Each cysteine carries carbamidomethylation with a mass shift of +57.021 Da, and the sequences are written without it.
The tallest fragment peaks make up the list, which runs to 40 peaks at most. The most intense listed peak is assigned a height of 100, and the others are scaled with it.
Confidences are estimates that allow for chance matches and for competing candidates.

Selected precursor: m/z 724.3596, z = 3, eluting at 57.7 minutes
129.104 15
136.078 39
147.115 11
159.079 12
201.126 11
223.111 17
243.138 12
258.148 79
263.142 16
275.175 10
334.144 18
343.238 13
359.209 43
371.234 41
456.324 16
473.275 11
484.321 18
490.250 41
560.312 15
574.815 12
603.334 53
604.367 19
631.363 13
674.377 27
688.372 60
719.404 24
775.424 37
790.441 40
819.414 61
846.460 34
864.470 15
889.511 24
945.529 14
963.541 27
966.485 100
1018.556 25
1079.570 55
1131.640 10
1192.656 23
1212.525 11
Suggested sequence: YSTVEEMKEDIATALMPSR 90%
Modifications: none
Molecular formula: C92H151N23O33S2
Monoisotopic mass: 2170.0286 Da
Backbone bonds with an ion: 7 of 18
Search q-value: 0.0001
Measured neutral mass: 2170.057 Da
Peak labels:
129.104 15 ?
136.078 39 imm. Y
147.115 11 ?
159.079 12 ?
201.126 11 ?
223.111 17 a2
243.138 12 ?
258.148 79 ?
263.142 16 ?
275.175 10 ?
334.144 18 b3-H2O
343.238 13 ?
359.209 43 y3
371.234 41 ?
456.324 16 ?
473.275 11 ?
484.321 18 ?
490.250 41 y4
560.312 15 ?
574.815 12 ?
603.334 53 y5
604.367 19 ?
631.363 13 ?
674.377 27 y6
688.372 60 ?
719.404 24 ?
775.424 37 y7
790.441 40 ?
819.414 61 ?
846.460 34 y8
864.470 15 ?
889.511 24 ?
945.529 14 ?
963.541 27 ?
966.485 100 ?
1018.556 25 ?
1079.570 55 ?
1131.640 10 ?
1192.656 23 ?
1212.525 11 b10

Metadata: Recorded for this sample: material: bacterial cells; medium: meat simulation medium; time: exponential growth phase. Digest: trypsin. Acquired on Q Exactive HF-X with HCD.